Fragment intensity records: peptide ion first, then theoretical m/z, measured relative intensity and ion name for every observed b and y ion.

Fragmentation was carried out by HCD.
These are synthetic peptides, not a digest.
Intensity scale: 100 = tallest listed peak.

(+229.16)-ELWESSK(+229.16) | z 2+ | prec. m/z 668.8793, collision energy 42
- 359.21 (100) [b1]
- 376.28 (28) [y1]
- 463.31 (19) [y2]
- 472.30 (58) [b2]
- 550.34 (39) [y3]
- 658.38 (20) [b3]
- 679.38 (24) [y4]
- 787.42 (21) [b4]
- 865.46 (17) [y5]
- 874.45 (6) [b5]
- 961.48 (4) [b6]
- 978.55 (11) [y6]

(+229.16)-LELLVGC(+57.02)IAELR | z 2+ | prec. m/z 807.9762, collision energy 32
- 175.12 (47) [y1]
- 288.20 (100) [y2]
- 343.25 (53) [b1]
- 417.25 (5) [y3]
- 472.30 (72) [b2]
- 488.28 (8) [y4]
- 585.38 (52) [b3]
- 601.37 (4) [y5]
- 698.46 (67) [b4]
- 761.40 (7) [y6]
- 797.53 (56) [b5]
- 818.42 (50) [y7]
- 854.55 (15) [b6]
- 917.49 (40) [y8]
- 1014.59 (23) [b7]
- 1030.57 (34) [y9]
- 1127.67 (15) [b8]
- 1143.66 (34) [y10]
- 1198.71 (12) [b9]
- 1272.70 (36) [y11]
- 1327.75 (36) [b10]
- 1440.83 (10) [b11]

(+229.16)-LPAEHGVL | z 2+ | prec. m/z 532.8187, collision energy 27
- 343.25 (3) [b1]
- 389.23 (29) [b5^2+]
- 417.74 (100) [b6^2+]
- 425.25 (5) [y4]
- 467.27 (81) [b7^2+]
- 511.34 (1) [b3]
- 640.39 (10) [b4]
- 722.38 (1) [y7]
- 777.45 (2) [b5]